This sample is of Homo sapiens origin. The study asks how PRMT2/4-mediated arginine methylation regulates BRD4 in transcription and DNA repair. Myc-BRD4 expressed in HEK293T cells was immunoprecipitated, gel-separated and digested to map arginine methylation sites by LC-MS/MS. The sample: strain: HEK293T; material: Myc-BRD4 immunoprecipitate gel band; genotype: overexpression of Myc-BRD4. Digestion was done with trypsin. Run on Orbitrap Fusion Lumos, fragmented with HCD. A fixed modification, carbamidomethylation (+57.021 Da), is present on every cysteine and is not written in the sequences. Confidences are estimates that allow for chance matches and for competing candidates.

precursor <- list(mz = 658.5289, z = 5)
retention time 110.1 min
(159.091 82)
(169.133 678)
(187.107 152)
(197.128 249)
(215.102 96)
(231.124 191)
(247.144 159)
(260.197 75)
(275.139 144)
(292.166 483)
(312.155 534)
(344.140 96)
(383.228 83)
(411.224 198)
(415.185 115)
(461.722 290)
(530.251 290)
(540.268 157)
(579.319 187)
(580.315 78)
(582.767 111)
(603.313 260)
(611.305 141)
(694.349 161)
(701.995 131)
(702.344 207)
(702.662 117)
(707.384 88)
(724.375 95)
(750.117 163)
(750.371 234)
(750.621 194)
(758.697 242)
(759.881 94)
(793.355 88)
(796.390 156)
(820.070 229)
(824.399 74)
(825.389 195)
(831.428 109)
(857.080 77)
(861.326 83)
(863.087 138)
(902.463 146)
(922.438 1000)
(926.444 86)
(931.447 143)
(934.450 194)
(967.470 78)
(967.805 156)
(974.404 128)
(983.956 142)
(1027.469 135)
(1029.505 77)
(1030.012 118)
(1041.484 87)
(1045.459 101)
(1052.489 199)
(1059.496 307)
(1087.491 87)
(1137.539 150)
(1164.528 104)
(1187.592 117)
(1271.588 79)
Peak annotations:
y2 +IK: 260.197
y5 +MST: 579.319
y6 +D: 694.349
y7 +M: 825.389
y8 +P: 922.438
y8++: 461.722
y9 +H: 1059.496
y9++: 530.251
y10 +K: 1187.592
y12++ +II: 707.384
y15++ +YCD: 926.444
y16++ +D: 983.956
y17++ +H: 1052.489
y17+++: 701.995
y19++ +GL: 1137.539
y19+++: 758.697
y20+++ +L: 796.390
y21+++ +A: 820.070
y22+++ +E: 863.087
y24+++ +DV: 934.450
y25+++ +V: 967.470
b2 +YK: 292.166
b5 +PVD: 603.313
b7 +VE: 831.428
b8 +A: 902.463
y9-H2O: 1041.484
b2-NH3: 275.139
internal-PV-CO: 169.133
internal-VD-CO: 187.107
internal-PV: 197.128
internal-VD: 215.102
internal-PVD: 312.155
internal-PVDV: 411.224
internal-DVEA: 415.185
internal-PVDVE: 540.268
internal-PVDVEA: 611.305
y25+++ isotope: 967.805
Possible peptides:
  YKPVDVEALGLHDYCDIIKHPMDMSTIK, 99%
Chemical formula: C146H230N36O44S3; Calculated mass: 3287.6029 Da; Precursor mass error: +1.6 ppm; Bonds covered: 19 of 27; Species: Homo sapiens; Observed mass: 3287.608 Da